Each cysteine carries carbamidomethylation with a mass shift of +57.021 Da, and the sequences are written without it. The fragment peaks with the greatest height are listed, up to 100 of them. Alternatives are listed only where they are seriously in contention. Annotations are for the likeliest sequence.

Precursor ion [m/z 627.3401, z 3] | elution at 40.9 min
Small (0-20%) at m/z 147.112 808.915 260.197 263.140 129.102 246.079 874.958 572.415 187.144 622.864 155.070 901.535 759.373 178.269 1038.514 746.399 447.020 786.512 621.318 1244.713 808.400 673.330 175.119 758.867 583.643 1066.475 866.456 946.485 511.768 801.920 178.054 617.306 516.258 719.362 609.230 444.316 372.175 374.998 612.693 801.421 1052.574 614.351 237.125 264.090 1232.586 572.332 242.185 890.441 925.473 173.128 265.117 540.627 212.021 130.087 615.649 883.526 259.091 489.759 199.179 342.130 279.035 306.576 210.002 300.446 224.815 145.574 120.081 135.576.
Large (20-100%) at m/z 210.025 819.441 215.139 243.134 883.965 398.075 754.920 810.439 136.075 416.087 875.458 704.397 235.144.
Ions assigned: 147.112 [y1] | 260.197 [y2] | 187.144 [y3++] | 444.316 [y4] | 572.415 [y5] | 786.512 [y7] | 901.535 [y8] | 572.332 [y10++] | 1244.713 [y11] | 622.864 [y11++] | 704.397 [y12++] | 754.920 [y13++] | 819.441 [y14++] | 883.965 [y15++] | 243.134 [b2] | 372.175 [b3] | 129.102 [y1-H2O] | 130.087 [y1-NH3] | 242.185 [y2-H2O] | 883.526 [y8-H2O] | 614.351 [y11-NH3++] | 746.399 [y13-NH3++] | 810.439 [y14-H2O++] | 874.958 [y15-H2O++] | 875.458 [y15-NH3++] | 215.139 [a2] | 237.125 [int(TY-CO)] | 259.091 [int(EE)] | 265.117 [int(TY)] | 136.075 [Y immonium]
ID: LEETYTNKDVDKALLK
Reliability: 99%
Mods: none
Formula: C83H138N20O29
Monoisotopic mass: 1878.9939 Da
Share of listed intensity explained: 55%
Bonds covered: 13 of 15
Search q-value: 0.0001
Protein's organism: Mus musculus
Precursor neutral mass: 1878.998 Da
Order not shown by the fragments: N7-K8, V10-D11

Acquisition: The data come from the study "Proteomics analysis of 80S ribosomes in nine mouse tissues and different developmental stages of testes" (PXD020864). Sampled organism(s): Mus musculus. The study profiles the protein composition of 80S monosomes purified from nine adult mouse tissues to look for tissue-specific ribosome heterogeneity. It also profiles testes at 1, 2, 3 and 4 weeks after birth to follow ribosome composition during testis development. Conditions of this sample: material: liver; time: adult; extract: 80S ribosome (monosome) proteins. Digested with trypsin. Fragmentation by HCD; spectra measured on Orbitrap Fusion Lumos.